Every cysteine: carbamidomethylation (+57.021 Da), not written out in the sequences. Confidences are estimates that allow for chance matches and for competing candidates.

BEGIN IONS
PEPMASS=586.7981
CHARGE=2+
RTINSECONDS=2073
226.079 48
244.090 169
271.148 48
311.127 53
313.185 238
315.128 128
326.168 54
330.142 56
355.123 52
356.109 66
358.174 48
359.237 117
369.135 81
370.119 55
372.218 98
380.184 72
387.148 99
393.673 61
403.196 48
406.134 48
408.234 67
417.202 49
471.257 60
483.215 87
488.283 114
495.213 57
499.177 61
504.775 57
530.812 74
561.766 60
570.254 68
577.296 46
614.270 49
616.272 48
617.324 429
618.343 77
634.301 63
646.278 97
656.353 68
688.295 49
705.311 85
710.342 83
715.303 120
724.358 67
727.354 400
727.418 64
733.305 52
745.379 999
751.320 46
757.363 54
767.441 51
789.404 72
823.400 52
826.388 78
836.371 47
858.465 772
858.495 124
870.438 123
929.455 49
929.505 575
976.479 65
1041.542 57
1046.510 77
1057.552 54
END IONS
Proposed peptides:
- DQALQEELAR: 90%
- DQALQEEIAR: 10%
Mods: none; Calculated mass: 1171.5833 Da; Error: -1.4 ppm; Matched intensity: 57%; Bond coverage: 7 of 9; Order taken from the database: L8-R10
Ion assignments for the first candidate: 745.379 -> y(6) | 858.465 -> y(7) | 929.505 -> y(8) | 617.324 -> y(5) | 727.354 -> y(6)-H2O | 313.185 -> QAL internal | 244.090 -> b(2) | 315.128 -> b(3) | 359.237 -> y(3) | 488.283 -> y(4) | 387.148 -> QEE internal | 369.135 -> QEE-H2O internal | 471.257 -> y(4)-NH3 | 1057.552 -> y(9) | 226.079 -> b(2)-H2O

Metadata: The protease used was trypsin. Which instrument? timsTOF Pro.